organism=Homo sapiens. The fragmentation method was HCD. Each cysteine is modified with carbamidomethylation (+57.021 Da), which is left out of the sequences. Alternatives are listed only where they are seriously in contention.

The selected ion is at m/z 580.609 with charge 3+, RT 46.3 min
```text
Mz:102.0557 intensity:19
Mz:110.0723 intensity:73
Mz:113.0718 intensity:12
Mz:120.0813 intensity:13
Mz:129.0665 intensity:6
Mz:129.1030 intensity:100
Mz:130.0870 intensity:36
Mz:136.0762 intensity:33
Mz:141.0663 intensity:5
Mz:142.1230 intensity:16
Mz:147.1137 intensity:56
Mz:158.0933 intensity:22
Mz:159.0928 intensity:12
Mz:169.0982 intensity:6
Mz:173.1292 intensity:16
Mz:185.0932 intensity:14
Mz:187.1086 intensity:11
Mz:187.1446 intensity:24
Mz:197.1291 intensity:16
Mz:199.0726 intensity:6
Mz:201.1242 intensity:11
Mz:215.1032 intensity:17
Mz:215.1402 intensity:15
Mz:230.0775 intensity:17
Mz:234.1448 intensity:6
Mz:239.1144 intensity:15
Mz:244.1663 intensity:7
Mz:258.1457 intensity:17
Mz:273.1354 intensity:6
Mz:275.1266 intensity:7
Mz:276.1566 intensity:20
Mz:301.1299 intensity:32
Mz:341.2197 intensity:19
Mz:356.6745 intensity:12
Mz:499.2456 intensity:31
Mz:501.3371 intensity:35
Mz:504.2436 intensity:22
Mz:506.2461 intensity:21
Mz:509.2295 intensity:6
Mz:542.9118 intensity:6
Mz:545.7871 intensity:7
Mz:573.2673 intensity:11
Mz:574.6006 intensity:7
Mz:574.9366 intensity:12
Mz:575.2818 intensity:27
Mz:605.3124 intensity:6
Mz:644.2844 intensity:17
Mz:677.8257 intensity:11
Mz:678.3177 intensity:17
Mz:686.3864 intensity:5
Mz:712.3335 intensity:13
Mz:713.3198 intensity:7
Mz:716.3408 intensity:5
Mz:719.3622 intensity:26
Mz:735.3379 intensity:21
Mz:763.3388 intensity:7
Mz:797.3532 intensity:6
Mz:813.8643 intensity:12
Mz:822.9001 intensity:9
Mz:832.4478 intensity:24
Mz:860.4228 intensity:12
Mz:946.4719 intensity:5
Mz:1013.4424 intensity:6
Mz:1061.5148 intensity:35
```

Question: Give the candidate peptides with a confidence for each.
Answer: LTTHHHWDHAGGNEK
Estimated confidence: 0.99

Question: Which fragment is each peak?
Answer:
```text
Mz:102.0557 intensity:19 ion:immonium E
Mz:110.0723 intensity:73 ion:immonium H
Mz:113.0718 intensity:12 ion:?
Mz:120.0813 intensity:13 ion:?
Mz:129.0665 intensity:6 ion:?
Mz:129.1030 intensity:100 ion:y(1)-H2O
Mz:130.0870 intensity:36 ion:y(1)-NH3
Mz:136.0762 intensity:33 ion:?
Mz:141.0663 intensity:5 ion:?
Mz:142.1230 intensity:16 ion:?
Mz:147.1137 intensity:56 ion:y(1)
Mz:158.0933 intensity:22 ion:?
Mz:159.0928 intensity:12 ion:immonium W
Mz:169.0982 intensity:6 ion:?
Mz:173.1292 intensity:16 ion:?
Mz:185.0932 intensity:14 ion:?
Mz:187.1086 intensity:11 ion:?
Mz:187.1446 intensity:24 ion:a(2)
Mz:197.1291 intensity:16 ion:b(2)-H2O
Mz:199.0726 intensity:6 ion:?
Mz:201.1242 intensity:11 ion:?
Mz:215.1032 intensity:17 ion:?
Mz:215.1402 intensity:15 ion:b(2)
Mz:230.0775 intensity:17 ion:?
Mz:234.1448 intensity:6 ion:?
Mz:239.1144 intensity:15 ion:?
Mz:244.1663 intensity:7 ion:?
Mz:258.1457 intensity:17 ion:y(2)-H2O
Mz:273.1354 intensity:6 ion:?
Mz:275.1266 intensity:7 ion:?
Mz:276.1566 intensity:20 ion:y(2)
Mz:301.1299 intensity:32 ion:?
Mz:341.2197 intensity:19 ion:?
Mz:356.6745 intensity:12 ion:y(7)^2
Mz:499.2456 intensity:31 ion:?
Mz:501.3371 intensity:35 ion:?
Mz:504.2436 intensity:22 ion:y(5)
Mz:506.2461 intensity:21 ion:?
Mz:509.2295 intensity:6 ion:y(13)^3
Mz:542.9118 intensity:6 ion:y(14)^3
Mz:545.7871 intensity:7 ion:?
Mz:573.2673 intensity:11 ion:?
Mz:574.6006 intensity:7 ion:precursor-H2O^3
Mz:574.9366 intensity:12 ion:precursor-NH3^3
Mz:575.2818 intensity:27 ion:y(6)
Mz:605.3124 intensity:6 ion:?
Mz:644.2844 intensity:17 ion:y(11)^2
Mz:677.8257 intensity:11 ion:?
Mz:678.3177 intensity:17 ion:?
Mz:686.3864 intensity:5 ion:?
Mz:712.3335 intensity:13 ion:y(7)
Mz:713.3198 intensity:7 ion:?
Mz:716.3408 intensity:5 ion:?
Mz:719.3622 intensity:26 ion:?
Mz:735.3379 intensity:21 ion:?
Mz:763.3388 intensity:7 ion:y(13)^2
Mz:797.3532 intensity:6 ion:b(14)^2
Mz:813.8643 intensity:12 ion:y(14)^2
Mz:822.9001 intensity:9 ion:?
Mz:832.4478 intensity:24 ion:?
Mz:860.4228 intensity:12 ion:?
Mz:946.4719 intensity:5 ion:?
Mz:1013.4424 intensity:6 ion:y(9)
Mz:1061.5148 intensity:35 ion:?
```